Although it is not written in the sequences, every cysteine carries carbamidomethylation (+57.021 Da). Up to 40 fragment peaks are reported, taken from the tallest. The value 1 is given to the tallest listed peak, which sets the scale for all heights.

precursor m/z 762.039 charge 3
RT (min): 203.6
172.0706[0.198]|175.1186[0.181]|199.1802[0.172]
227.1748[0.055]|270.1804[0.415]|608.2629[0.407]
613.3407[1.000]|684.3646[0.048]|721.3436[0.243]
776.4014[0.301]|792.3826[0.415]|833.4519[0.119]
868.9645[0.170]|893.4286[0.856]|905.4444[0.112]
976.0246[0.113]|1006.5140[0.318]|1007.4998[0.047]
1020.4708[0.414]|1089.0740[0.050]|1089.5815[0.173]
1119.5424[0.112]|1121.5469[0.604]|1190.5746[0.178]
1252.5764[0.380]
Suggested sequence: GNLYDAAQFLAVDEYPNVQR at M+1 (medium); GNLYDAAEFLAVDEYPNVQR (very low)
Measured neutral mass: 2283.095 Da (M+1 peak)
Fragment ions, taking the likeliest candidate: 175.1186 y1 | 613.3407 y5 | 776.4014 y6 | 905.4444 y7 | 1020.4708 y8 | 1119.5424 y9 | 1190.5746 y10 | 172.0706 b2

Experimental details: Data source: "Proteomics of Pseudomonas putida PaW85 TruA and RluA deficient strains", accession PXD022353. Material from Pseudomonas putida KT2440 was analysed. Sample conditions: strain: PaW85 (KT2440 isogenic); material: whole cells; genotype: wild type; medium: M9 glucose + casamino acids; time: mid-log phase. Protein digestion was performed with trypsin. Instrument for these spectra: LTQ Orbitrap XL.